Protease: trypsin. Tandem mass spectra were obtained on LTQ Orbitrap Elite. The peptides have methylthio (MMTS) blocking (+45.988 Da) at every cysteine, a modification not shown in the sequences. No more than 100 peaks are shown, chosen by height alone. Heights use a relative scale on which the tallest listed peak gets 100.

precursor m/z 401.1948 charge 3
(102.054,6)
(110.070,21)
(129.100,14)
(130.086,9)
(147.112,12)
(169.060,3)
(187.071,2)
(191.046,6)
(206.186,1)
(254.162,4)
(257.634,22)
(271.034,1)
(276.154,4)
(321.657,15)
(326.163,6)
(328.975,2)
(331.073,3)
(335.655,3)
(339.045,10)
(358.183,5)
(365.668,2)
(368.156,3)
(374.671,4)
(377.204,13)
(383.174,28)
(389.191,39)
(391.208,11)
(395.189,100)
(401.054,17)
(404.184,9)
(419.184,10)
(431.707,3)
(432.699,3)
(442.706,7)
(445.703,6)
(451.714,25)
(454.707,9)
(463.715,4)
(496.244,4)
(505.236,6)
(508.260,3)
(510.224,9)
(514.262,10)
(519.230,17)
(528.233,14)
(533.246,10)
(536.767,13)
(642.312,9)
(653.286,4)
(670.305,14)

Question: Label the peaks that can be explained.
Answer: 102.054 (a(1)) | 110.070 (H immonium) | 129.100 (y(1)-H2O) | 130.086 (y(1)-NH3) | 147.112 (y(1)) | 169.060 (b(2)-H2O) | 187.071 (b(2)) | 257.634 (y(4)²⁺) | 276.154 (y(2)) | 326.163 (y(5)²⁺) | 335.655 (b(6)-H2O²⁺) | 358.183 (y(9)³⁺) | 368.156 (internal HTE) | 374.671 (y(6)-NH3²⁺) | 377.204 (y(3)) | 395.189 (parent-H2O³⁺) | 404.184 (b(7)-H2O²⁺) | 442.706 (y(7)-H2O²⁺) | 451.714 (y(7)²⁺) | 454.707 (b(8)-H2O²⁺) | 463.715 (b(8)²⁺) | 508.260 (y(8)²⁺) | 514.262 (y(4)) | 519.230 (b(9)-H2O²⁺) | 528.233 (b(9)²⁺) | 533.246 (b(5)-H2O) | 536.767 (y(9)²⁺) | 670.305 (b(6)-H2O)

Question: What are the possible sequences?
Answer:
#1 EGLHNHHTEK - confident